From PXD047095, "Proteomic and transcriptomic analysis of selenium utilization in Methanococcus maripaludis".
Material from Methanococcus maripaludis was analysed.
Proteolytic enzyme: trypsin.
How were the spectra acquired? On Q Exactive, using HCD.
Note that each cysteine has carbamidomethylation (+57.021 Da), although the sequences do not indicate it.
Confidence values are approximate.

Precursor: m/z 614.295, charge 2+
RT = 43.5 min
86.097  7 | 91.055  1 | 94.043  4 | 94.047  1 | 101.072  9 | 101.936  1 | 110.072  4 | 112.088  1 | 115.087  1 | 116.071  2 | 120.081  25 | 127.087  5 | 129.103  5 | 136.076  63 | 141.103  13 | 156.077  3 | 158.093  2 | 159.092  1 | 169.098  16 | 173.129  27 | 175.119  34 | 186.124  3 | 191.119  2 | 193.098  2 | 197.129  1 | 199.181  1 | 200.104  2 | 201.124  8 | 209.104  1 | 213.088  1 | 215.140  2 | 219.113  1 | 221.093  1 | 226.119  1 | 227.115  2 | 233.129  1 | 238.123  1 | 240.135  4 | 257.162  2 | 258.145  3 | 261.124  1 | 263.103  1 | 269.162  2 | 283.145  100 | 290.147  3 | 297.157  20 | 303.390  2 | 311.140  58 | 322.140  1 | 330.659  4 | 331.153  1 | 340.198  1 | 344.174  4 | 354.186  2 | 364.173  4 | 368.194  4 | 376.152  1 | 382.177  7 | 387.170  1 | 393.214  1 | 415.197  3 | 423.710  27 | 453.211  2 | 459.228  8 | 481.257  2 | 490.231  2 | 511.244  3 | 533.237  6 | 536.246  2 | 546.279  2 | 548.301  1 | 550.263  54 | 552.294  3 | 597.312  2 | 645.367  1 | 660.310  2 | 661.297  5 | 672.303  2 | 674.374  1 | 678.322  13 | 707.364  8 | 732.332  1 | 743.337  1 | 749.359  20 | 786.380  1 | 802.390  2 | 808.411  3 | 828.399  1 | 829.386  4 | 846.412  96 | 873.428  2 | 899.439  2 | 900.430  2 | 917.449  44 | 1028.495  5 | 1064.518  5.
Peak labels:
- y1 +R, 175.119
- y2 +D, 290.147
- y3 +Y, 453.211
- y6 +AQP, 749.359
- y7 +P, 846.412
- y7++, 423.710
- y8 +A, 917.449
- y8++, 459.228
- y9 +F, 1064.518
- b2 +YF, 311.140
- b3 +A, 382.177
- b5 +PA, 550.263
- b6 +Q, 678.322
- y1-NH3, 158.093
- y4-NH3, 533.237
- y5-H2O++, 330.659
- y5-NH3++, 331.153
- y6-NH3, 732.332
- y7-H2O, 828.399
- y7-NH3, 829.386
- y7-NH3++, 415.197
- y8-H2O, 899.439
- y8-NH3, 900.430
- b6-H2O, 660.310
- b6-NH3, 661.297
- a2, 283.145
- internal AP-CO, 141.103
- internal AP, 169.098
- internal FA-CO, 191.119
- internal AQ, 200.104
- internal FA, 219.113
- internal QP, 226.119
- internal PY-CO, 233.129
- internal APA, 240.135
- internal PY, 261.124
- internal PAQ, 297.157
- internal APAQ, 368.194
- internal PYD, 376.152
- internal PAQPYD, 672.303
- Imm-Q, 101.072
- Imm-R-NH3, 112.088
- Imm-F, 120.081
- Imm-Y, 136.076
Call: YFAPAQPYDR
Assignment confidence: near certain, 99%
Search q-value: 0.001
Measured neutral mass: 1226.575 Da
Cleavage: one end was not made by the enzyme